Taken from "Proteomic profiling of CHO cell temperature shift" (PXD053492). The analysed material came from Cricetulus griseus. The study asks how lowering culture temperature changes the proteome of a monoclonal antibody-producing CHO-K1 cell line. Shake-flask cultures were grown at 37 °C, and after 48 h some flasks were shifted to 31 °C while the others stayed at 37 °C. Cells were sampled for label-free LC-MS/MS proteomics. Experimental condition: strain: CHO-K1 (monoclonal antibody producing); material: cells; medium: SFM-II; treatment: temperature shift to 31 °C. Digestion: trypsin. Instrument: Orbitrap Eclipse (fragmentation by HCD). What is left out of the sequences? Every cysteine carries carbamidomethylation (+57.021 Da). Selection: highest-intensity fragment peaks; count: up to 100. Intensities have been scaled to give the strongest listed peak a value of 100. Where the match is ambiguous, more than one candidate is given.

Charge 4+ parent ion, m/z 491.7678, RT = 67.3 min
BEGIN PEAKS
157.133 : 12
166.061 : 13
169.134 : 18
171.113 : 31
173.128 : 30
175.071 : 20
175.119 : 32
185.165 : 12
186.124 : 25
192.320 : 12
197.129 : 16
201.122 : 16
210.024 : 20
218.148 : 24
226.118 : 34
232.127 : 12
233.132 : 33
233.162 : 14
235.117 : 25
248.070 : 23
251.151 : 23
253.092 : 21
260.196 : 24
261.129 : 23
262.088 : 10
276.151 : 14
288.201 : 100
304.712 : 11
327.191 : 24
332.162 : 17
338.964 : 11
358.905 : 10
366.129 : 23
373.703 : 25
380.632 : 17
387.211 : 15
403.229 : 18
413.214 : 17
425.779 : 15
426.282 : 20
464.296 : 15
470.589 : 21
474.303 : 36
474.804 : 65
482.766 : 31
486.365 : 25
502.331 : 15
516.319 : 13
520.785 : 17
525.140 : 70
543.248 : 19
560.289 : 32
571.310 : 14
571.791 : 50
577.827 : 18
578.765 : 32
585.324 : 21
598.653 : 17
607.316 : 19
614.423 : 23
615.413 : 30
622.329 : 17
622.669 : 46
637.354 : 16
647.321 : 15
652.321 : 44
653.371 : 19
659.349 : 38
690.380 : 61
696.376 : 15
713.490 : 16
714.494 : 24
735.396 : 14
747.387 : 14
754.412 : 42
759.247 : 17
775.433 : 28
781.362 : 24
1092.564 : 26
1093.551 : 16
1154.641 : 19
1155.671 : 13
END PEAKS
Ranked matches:
  VADNGKPQLSSLTHIDIR (99%)
Formula: C84H142N26O28; Calculated mass: 1963.0487 Da; Precursor mass error: -3.4 ppm; Bond coverage: 10 of 17; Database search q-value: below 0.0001; Precursor neutral mass: 1963.042 Da; Order not fixed by the main ion series: D3-K6, P7-Q8, L9-L12
Labelled peaks: 171.11 = b2 | 175.12 = y1 | 288.20 = y2 | 327.19 = y5²⁺ | 403.23 = y3 | 516.32 = y4 | 577.83 = y10²⁺ | 598.65 = y16³⁺ | 622.33 = y17³⁺ | 653.37 = y5 | 690.38 = y12²⁺ | 754.41 = y6 | 1154.64 = y10